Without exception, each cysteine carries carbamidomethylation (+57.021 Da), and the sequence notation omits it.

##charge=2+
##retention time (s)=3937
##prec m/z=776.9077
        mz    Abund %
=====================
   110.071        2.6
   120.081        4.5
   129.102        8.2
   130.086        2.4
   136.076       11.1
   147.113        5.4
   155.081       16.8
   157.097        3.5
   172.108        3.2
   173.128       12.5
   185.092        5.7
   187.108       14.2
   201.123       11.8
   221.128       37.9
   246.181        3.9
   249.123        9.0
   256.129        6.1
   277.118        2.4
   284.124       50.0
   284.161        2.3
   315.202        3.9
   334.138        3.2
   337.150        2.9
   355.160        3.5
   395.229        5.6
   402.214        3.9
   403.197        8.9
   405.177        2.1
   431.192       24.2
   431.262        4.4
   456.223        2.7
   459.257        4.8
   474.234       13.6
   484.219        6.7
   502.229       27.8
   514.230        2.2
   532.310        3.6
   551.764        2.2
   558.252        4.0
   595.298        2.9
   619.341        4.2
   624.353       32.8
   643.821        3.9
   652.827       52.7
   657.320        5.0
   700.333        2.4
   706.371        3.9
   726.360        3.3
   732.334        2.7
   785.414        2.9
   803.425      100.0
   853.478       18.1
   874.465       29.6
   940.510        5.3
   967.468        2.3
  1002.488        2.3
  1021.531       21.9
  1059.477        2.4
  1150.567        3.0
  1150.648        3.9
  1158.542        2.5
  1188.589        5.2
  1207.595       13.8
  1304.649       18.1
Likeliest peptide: SMSPPLSPPLSPQSK 90%
Modified residues: none
Precursor error: +2.7 ppm
Matched intensity: 12%
Bond coverage: 6 of 14
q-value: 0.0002
Protein: stearoyl-CoA 9-desaturase (A0A0F7SQH3)
Protein's organism: Phaffia rhodozyma
Order not fixed by the main ion series: S1-S3, P5-L6, P8-S11, P12-S14
Labelled peaks:
* 147.113 = y1
* 459.257 = y4
* 853.478 = y8
* 940.510 = y9
* 1150.648 = y11
* 624.353 = y12^2
* 700.333 = b7
* 129.102 = y1-18
* 130.086 = y1-17
Another precursor seems to contribute: TFPGEFAPSSTGQVK (2+), giving y2 246.181, b2 249.123, b4 403.197, y4 431.262, y5 532.310, y6 619.341, y7 706.371, y8 803.425, y9 874.465, y10 1021.531, y11 1150.567, y12 1207.595, y13 1304.649

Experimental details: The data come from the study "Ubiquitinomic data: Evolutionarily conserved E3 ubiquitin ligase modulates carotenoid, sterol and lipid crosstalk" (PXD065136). The sample originates from Phaffia rhodozyma. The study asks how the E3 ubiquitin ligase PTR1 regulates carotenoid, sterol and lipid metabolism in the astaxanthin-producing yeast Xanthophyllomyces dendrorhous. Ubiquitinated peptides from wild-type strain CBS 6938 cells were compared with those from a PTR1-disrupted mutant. Proteolysis: trypsin. The instrument in this experiment was Q Exactive HF-X; ions were fragmented by HCD.